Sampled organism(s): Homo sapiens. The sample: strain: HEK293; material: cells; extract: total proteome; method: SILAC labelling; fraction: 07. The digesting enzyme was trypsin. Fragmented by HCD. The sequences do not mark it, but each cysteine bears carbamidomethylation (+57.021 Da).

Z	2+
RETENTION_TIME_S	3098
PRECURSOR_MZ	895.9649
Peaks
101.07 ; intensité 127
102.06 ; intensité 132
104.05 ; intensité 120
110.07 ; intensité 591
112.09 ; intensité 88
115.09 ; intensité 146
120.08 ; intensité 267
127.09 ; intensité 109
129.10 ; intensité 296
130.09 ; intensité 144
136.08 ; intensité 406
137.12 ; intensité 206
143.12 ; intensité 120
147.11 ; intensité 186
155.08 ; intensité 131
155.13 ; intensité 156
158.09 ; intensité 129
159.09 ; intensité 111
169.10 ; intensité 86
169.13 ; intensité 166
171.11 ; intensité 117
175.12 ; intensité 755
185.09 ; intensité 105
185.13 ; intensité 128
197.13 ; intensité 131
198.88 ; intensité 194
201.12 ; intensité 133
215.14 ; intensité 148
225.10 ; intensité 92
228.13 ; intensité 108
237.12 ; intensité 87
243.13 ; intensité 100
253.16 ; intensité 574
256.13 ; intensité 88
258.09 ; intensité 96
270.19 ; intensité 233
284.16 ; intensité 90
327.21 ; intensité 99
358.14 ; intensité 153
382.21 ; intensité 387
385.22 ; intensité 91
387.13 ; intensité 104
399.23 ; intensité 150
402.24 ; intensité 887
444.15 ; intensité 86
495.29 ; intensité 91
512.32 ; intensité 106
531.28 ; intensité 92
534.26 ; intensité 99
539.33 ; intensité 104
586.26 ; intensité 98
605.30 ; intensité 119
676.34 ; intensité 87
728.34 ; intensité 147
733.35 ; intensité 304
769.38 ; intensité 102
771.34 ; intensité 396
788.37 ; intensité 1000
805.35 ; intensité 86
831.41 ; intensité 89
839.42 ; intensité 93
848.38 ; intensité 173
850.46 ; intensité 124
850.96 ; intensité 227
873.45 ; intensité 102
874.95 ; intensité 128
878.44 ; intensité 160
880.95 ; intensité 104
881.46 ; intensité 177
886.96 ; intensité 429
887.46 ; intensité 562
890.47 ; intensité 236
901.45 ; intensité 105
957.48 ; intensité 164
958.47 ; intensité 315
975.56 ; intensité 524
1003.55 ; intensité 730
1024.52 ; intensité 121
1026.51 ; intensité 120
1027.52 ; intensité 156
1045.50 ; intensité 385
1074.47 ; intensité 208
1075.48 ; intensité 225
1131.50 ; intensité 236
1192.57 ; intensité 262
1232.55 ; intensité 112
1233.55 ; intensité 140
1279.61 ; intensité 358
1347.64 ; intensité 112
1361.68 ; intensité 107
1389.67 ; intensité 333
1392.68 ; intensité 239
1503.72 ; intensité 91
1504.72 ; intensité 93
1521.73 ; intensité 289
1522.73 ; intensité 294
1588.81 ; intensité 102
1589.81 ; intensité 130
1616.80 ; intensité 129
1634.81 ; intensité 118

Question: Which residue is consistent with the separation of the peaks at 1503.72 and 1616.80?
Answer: Measured gap 113.08 versus residue mass 113.08: a match to leucine or isoleucine (L/I).

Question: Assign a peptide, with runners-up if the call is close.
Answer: LRELSFSGIPCEGGLR (firm)

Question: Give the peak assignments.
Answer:
102.06,immonium E
112.09,immonium R-17
120.08,immonium F
143.12,GI-28 internal
158.09,y1-17
171.11,GI internal
175.12,y1
201.12,LS internal
215.14,EL-28 internal
228.13,GGL internal
243.13,EL internal
253.16,b2-17
258.09,PC internal
270.19,b2
327.21,y3-18
382.21,b3-17
385.22,y4-17
387.13,PCE internal
399.23,b3
402.24,y4
444.15,PCEG internal
495.29,b4-17
512.32,b4
531.28,y5
771.34,y7-17
788.37,y7
839.42,y15^2
873.45,b8-17
886.96,prec-18^2
887.46,prec-18^2+i
890.47,b8
901.45,y8
958.47,y9
975.56,a9
1003.55,b9
1045.50,y10
1192.57,y11
1279.61,y12
1361.68,a12
1389.67,b12
1392.68,y13
1503.72,b14
1504.72,y14-17
1521.73,y14
1522.73,y14+i
1588.81,a15
1589.81,a15+i
1616.80,b15